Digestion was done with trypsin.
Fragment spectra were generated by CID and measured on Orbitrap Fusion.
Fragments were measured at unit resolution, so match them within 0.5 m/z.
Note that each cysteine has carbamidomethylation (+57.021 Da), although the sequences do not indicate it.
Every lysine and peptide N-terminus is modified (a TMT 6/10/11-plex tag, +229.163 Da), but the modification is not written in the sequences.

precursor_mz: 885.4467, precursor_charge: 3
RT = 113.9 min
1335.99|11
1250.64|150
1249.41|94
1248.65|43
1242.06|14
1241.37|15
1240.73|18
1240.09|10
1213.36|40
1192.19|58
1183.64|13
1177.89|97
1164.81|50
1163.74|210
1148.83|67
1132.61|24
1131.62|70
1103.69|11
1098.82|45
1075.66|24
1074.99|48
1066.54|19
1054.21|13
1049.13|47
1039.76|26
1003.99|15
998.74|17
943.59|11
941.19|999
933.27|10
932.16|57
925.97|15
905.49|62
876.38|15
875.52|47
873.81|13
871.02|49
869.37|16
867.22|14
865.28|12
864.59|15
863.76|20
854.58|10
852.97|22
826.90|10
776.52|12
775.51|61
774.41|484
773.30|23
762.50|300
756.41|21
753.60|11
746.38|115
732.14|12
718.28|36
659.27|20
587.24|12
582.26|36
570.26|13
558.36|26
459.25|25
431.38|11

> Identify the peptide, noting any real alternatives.
* AGTVTDMPEGFRPPSYAAAFSPR, probability 0.99

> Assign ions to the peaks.
ion	m/z
b(3)	459.25
b(4)	558.36
y(11)^2	582.26
b(12)^2	746.38
b(6)-18	756.41
y(14)^2	762.50
b(6)	774.41
b(6)+i	775.51
y(16)^2	875.52
b(7)	905.49
y(17)-18^2	932.16
y(17)^2	941.19
b(18)^2	1039.76
y(19)^2	1049.13
b(19)^2	1074.99
y(20)^2	1098.82
b(9)	1131.62
b(9)+i	1132.61
y(11)	1163.74
y(11)+i	1164.81
y(22)^2	1177.89
b(21)^2	1192.19

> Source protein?
PAS domain S-box protein (PAPYR_6182, A0ABQ8UHE1), residues 1147 to 1169.

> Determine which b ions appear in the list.
b3, b4, b6, b7, b9, b12, b18, b19 and b21.

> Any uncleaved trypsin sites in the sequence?
The peptide contains none.

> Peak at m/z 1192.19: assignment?
m/z 1192.19 is b(21)^2: the first 21 residues (AGTVTDMPEGFRPPSYAAAFS), charge 2+.